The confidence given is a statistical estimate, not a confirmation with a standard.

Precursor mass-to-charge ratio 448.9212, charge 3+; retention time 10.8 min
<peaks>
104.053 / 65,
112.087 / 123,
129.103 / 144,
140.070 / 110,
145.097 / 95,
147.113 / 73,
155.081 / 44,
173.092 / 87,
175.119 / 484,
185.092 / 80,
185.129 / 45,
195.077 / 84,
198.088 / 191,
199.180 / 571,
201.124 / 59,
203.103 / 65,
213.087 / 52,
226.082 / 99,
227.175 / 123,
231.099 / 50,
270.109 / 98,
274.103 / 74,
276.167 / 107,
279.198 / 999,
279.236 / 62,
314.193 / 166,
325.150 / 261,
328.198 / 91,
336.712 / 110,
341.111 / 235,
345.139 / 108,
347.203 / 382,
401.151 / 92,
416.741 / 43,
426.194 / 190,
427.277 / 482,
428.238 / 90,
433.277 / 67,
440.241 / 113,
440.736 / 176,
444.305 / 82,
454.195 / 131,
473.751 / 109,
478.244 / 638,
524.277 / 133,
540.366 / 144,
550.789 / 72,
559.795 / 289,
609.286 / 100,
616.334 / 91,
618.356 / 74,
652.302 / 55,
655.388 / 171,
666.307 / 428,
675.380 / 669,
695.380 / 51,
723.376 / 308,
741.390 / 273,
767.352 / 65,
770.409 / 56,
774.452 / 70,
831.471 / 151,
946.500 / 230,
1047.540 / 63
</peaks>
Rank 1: LIATDGVGGQSAKK (99%)
Mods: none
Mass error: +0.7 ppm
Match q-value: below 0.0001
Protein's organism: Akkermansia muciniphila
Observed mass: 1343.742 Da
Assignments: 129.103 y_1-H2O, 147.113 y_1, 199.180 a_2, 227.175 b_2, 274.103 int(TDG), 345.139 int(ATDG), 433.277 y_4, 473.751 y_10²⁺, 524.277 y_11²⁺, 550.789 y_12-H2O²⁺, 559.795 y_12²⁺, 616.334 y_13²⁺, 618.356 y_6, 675.380 y_7, 774.452 y_8, 831.471 y_9, 946.500 y_10, 1047.540 y_11
Likely interfering peptide: ETGMMATR, charge 2, m/z 448.70; its peaks: 175.119 y_1, 231.099 b_2, 276.167 y_2, 347.203 y_3, 478.244 y_4, 609.286 y_5, 666.307 y_6, 767.352 y_7

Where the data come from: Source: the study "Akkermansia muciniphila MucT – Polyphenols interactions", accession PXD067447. The sample was prepared from Akkermansia muciniphila ATCC BAA-835. The sample: strain: MucT (ATCC BAA-835); material: cells; medium: basal medium; treatment: vehicle control; time: 21 h. The enzyme used for digestion was trypsin. These are HCD spectra acquired on Orbitrap Exploris 480.